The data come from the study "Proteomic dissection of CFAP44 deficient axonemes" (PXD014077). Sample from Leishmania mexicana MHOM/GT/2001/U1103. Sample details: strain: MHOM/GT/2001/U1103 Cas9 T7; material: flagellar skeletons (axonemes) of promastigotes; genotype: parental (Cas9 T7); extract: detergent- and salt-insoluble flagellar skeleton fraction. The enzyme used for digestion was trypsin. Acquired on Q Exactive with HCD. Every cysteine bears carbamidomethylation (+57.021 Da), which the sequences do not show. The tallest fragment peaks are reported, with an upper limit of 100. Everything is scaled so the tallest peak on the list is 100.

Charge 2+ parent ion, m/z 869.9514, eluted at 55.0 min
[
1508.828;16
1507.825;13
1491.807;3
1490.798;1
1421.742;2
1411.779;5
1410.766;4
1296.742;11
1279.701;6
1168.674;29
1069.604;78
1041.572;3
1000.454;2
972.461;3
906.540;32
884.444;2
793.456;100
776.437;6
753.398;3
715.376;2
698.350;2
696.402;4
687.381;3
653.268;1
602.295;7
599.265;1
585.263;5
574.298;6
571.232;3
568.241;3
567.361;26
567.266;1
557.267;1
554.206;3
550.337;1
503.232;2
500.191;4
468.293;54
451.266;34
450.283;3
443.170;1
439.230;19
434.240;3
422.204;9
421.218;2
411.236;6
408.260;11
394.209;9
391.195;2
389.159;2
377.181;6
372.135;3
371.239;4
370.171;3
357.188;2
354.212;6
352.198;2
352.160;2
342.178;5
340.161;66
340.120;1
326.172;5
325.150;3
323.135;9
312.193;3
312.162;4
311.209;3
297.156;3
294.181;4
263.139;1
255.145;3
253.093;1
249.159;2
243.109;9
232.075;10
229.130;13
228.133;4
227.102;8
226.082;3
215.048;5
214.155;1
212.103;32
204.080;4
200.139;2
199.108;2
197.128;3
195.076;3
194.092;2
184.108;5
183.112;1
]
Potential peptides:
1. ACPNQVYLPEVPPVR (99%)
Modifications: only the fixed ones; Intensity explained: 80%; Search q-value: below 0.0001; Source protein: Uncharacterized protein (LMXM_24_0160, E9AWK5); Location: 225-239; Species: Leishmania mexicana; Precursor neutral mass: 1737.888 Da; Residues whose order the peaks leave open: A1-C2, P13-R15
Annotation: 184.108: internal-PN-CO; 197.128: internal-VP; 199.108: internal-PE-CO; 200.139: internal-QV-CO; 204.080: a2; 212.103: internal-PN; 227.102: internal-PE; 228.133: internal-QV; 232.075: b2; 243.109: internal-NQ; 263.139: internal-VY; 294.181: internal-VPP; 326.172: internal-PEV; 340.161: internal-PNQ; 342.178: internal-NQV; 354.212: y3-NH3; 371.239: y3; 372.135: internal-CPN; 391.195: internal-QVY; 439.230: internal-PNQV; 443.170: b4; 450.283: y4-H2O; 451.266: y4-NH3; 468.293: y4; 500.191: internal-CPNQ; 550.337: y5-NH3; 554.206: b5-NH3; 567.361: y5; 571.232: b5; 602.295: internal-PNQVY; 653.268: b6-NH3; 696.402: y6; 715.376: internal-PNQVYL; 776.437: y7-NH3; 793.456: y7; 906.540: y8; 1069.604: y9; 1168.674: y10; 1279.701: y11-NH3; 1296.742: y11; 1410.766: y12; 1411.779: y12 isotope; 1490.798: y13-NH3; 1507.825: y13; 1508.828: y13 isotope